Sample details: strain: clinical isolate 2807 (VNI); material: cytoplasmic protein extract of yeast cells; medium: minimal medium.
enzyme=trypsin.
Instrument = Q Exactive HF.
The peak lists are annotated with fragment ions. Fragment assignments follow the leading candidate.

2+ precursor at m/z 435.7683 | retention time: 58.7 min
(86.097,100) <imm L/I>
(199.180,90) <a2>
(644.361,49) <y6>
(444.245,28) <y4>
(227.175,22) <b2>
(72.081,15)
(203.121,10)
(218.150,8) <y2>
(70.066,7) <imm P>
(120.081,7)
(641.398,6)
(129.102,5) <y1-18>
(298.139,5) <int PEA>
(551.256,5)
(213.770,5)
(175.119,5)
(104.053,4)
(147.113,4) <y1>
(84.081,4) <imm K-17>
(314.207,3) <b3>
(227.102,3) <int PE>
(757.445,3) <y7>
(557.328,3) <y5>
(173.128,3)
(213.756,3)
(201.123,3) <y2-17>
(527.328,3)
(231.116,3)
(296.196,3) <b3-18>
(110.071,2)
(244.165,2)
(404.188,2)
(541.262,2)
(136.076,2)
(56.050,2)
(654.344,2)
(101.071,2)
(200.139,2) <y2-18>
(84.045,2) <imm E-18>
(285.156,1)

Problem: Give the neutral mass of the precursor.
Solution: 869.522 Da, which is the difference m/z − 1.00728 multiplied by 2.

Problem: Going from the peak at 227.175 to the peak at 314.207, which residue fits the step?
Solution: Observed 87.032, residue mass 87.032, matched to serine (S).

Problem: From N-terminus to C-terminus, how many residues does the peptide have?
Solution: Number of residues: 8.

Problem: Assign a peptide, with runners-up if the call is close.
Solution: LISLPEAK
Conf.: 99%

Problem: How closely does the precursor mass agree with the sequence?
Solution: m/z calculated: 435.7684. Resulting error: -0.2 ppm.